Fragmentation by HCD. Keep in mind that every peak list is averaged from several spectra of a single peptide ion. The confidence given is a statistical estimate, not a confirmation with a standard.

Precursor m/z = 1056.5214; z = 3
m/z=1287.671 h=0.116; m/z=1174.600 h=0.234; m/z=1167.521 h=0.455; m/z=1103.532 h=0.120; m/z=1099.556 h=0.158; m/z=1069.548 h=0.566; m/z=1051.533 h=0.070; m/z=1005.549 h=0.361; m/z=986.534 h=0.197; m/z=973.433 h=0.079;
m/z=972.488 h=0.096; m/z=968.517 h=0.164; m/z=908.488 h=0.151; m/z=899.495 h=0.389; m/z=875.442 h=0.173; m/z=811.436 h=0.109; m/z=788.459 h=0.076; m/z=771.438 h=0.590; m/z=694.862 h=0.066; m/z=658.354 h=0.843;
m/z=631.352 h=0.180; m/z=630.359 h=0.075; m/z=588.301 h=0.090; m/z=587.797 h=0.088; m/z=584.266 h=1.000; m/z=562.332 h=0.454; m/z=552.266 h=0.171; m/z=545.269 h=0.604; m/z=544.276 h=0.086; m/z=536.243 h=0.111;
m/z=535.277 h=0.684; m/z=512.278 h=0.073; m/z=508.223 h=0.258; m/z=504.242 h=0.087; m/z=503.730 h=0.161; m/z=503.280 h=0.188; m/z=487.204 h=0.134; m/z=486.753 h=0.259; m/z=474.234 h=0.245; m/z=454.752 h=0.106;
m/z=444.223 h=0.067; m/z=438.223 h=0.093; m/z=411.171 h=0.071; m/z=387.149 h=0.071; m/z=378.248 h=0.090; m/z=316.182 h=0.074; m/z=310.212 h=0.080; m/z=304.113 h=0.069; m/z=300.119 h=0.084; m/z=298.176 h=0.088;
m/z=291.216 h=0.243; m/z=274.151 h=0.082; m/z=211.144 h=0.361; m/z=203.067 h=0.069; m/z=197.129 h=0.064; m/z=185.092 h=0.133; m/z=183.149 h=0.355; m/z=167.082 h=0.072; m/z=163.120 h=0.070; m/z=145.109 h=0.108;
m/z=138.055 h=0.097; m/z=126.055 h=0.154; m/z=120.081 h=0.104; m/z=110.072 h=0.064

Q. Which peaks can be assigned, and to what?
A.
- y1 +K(+144.10), 291.22
- y2 +S, 378.25
- y4 +PS, 562.33
- y7 +PM(+15.99)S(+79.97), 973.43
- y9 +PP, 1167.52
- y9^2, 584.27
- b1 +(+144.10)-E, 274.15
- b3 +AE, 474.23
- b4 +A, 545.27
- b5 +L, 658.35
- b6 +L, 771.44
- b7 +Q, 899.50
- b8 +S, 986.53
- b10 +MG, 1174.60
- b11 +L, 1287.67
- y5-H3PO4, 631.35
- y5-H3PO4^2, 316.18
- y7-H3PO4, 875.44
- y7-H3PO4^2, 438.22
- y8-H3PO4, 972.49
- y8-H3PO4^2, 486.75
- y9-H3PO4, 1069.55
- y9-CH4SO, 1103.53
- y9-H3PO4^2, 535.28
- y9-CH4SO^2, 552.27
- b8-H2O, 968.52
- b9-H2O, 1099.56
- a5, 630.36
- int(SP-H2O), 167.08
- int(PI-CO), 183.15
- int(SP), 185.09
- int(VP), 197.13
- int(DS), 203.07
- int(PI), 211.14
- int(SPI), 298.18
- int(DSP), 300.12
- int(TDS), 304.11
- int(PIV), 310.21
- whole tag, 145.11

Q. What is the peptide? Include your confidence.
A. (+144.10)-EAEALLQSMGLTTDSPIVPPPM(+15.99)S(+79.97)PSSK(+144.10)
How sure: 99%

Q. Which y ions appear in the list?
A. y1, y2, y4, y7 and y9.

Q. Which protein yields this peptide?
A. Cytoplasmic dynein 1 intermediate chain 2 (Dync1i2, O88487), residues 59 to 85.

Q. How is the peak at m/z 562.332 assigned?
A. The annotation at m/z 562.332 is y4, which stands for the last 4 residues (PSSK), charge 1+.